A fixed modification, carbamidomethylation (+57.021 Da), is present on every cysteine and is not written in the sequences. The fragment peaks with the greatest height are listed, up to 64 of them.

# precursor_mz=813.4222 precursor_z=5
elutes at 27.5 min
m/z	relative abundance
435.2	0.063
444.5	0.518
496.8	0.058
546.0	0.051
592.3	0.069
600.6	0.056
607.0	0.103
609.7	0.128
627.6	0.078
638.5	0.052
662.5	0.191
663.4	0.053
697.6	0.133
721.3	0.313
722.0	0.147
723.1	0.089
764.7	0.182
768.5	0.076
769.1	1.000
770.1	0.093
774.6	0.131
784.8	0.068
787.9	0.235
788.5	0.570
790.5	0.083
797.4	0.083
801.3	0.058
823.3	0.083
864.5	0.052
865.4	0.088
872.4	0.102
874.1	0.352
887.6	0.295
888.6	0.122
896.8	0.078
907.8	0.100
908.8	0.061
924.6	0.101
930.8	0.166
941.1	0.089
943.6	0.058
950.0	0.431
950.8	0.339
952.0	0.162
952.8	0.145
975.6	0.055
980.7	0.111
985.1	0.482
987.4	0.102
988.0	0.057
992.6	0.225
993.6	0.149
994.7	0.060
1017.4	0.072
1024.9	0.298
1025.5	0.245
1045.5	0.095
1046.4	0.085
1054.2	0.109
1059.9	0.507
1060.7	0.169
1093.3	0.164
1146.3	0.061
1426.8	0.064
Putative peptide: KHSKPTQANPQGGISNQEAPIHVSNVMPLDPKTGEVTR (highly likely)
Modified residues: none; Formula: C173H284N54O57S; Calculated mass: 4062.0705 Da; Explained intensity: 45%; Backbone bonds with an ion: 13 of 37; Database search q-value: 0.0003; Protein: Large ribosomal subunit protein uL24 (rplX, P0CI78); Position in protein: 43-80; Measured neutral mass: 4062.075 Da; Order not shown by the fragments: K1-N9, P10-Q11, G13-I14, S15-E18, P20-H22, V23-N25, P28-D30, T33-R38
Annotated peaks: 444.5 y8^2 | 496.8 b9^2 | 607.0 y11^2 | 609.7 b11^2 | 662.5 y6 | 663.4 y6+i | 697.6 y19^3 | 721.3 y20^3 | 722.0 y13^2 | 774.6 b22^3 | 790.5 y7 | 874.1 y24^3 | 887.6 y8 | 888.6 y8+i | 907.8 b26^3 | 930.8 y26^3 | 950.0 y27^3 | 975.6 b9-NH3 | 987.4 b19^2 | 992.6 b9 | 993.6 b9+i | 1024.9 y29^3 | 1045.5 y19^2 | 1059.9 b30^3

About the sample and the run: The sample was prepared from Bacillus subtilis subsp. subtilis str. 168. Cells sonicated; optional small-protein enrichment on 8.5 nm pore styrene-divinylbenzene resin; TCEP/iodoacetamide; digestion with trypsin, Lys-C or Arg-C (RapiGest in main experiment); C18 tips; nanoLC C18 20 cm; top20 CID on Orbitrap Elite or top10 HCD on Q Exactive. Conditions of this sample: strain: 168 trp+; material: cells (intracellular proteins); extract: Arg-C digest; method: LTQ Orbitrap Elite, CID. The proteins were cleaved with trypsin. Fragmentation | CID. Fragment m/z values are accurate only to about 0.5.